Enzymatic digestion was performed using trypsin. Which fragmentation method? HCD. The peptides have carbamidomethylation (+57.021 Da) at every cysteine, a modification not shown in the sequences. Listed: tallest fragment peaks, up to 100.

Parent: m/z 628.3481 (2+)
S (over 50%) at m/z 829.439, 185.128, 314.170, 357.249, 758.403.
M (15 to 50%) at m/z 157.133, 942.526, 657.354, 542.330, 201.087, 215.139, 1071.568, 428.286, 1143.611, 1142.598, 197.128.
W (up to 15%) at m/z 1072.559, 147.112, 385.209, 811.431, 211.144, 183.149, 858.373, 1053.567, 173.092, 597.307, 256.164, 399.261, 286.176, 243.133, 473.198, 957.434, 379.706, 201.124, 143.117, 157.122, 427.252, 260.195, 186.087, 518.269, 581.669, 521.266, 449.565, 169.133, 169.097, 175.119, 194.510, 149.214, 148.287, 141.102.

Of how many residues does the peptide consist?
The peptide has 12 residues.

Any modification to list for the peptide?
Negative.

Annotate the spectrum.
147.112  y1 +K
260.195  y2 +I
357.249  y3 +P
428.286  y4 +A
542.330  y5 +N
657.354  y6 +D
758.403  y7 +T
379.706  y7^2
829.439  y8 +A
942.526  y9 +I
1071.568  y10 +E
1142.598  y11 +A
185.128  b2 +IA
314.170  b3 +E
427.252  b4 +I
811.431  y8-H2O
1053.567  y10-H2O
157.133  a2
286.176  a3
399.261  a4
141.102  int. AP-CO
169.097  int. AP
173.092  int. AT
183.149  int. PI-CO
186.087  int. NA
201.087  int. AE
211.144  int. PI
215.139  int. EI-CO
243.133  int. EI
385.209  int. AEIA
1143.611  y11 M+1

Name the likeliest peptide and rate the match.
IAEIATDNAPIK
How sure: 99%
Competing matches: none found

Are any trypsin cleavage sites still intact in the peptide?
None.